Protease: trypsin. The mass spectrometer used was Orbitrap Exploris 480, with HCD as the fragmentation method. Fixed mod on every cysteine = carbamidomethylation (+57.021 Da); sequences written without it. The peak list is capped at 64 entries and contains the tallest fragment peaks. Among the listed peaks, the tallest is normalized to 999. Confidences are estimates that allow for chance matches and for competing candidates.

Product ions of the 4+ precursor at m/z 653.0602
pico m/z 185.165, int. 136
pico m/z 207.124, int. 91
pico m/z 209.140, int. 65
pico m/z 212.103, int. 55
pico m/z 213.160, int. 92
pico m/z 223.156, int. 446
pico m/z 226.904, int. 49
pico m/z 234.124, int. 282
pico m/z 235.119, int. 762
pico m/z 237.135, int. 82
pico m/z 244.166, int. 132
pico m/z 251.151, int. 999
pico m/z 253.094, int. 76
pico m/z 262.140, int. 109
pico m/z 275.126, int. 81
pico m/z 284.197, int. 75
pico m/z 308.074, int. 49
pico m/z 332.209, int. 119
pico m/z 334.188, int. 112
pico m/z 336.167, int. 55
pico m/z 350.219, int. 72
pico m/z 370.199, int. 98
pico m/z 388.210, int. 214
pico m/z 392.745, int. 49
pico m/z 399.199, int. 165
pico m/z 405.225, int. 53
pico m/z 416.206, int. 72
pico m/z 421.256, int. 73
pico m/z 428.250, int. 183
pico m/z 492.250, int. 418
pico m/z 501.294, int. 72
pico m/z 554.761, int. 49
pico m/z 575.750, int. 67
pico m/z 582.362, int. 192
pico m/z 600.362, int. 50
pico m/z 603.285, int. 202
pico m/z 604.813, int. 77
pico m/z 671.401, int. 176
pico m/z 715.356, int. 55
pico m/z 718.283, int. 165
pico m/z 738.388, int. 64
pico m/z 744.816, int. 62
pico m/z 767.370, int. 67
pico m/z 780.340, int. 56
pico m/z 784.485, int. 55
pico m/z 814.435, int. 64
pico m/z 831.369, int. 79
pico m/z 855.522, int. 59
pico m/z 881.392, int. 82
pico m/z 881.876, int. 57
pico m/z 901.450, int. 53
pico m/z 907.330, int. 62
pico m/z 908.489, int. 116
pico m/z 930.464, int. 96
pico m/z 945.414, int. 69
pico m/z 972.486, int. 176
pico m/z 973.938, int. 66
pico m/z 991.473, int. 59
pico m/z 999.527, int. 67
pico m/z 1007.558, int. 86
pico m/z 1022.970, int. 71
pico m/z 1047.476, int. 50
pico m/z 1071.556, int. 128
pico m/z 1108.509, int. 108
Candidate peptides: {"IHHLVAIAMAHEM(ox)GHNLGM(ox)DHDK": "55%", "IHHLVAIAM(ox)AHEMGHNLGM(ox)DHDK": "45%"}
The doubt is over which residue is modified.
Observed mass: 2608.212 Da
Ions assigned under the best match:
262.140 y2
399.199 y3
718.283 y6
831.369 y7
945.414 y8
251.151 b2
388.210 b3
501.294 b4
600.362 b5
671.401 b6
784.485 b7
392.745 b7(2+)
855.522 b8
767.370 y7-CH4SO
370.199 b3-H2O
223.156 a2
284.197 int. LVA
350.219 int. HLV
421.256 int. HLVA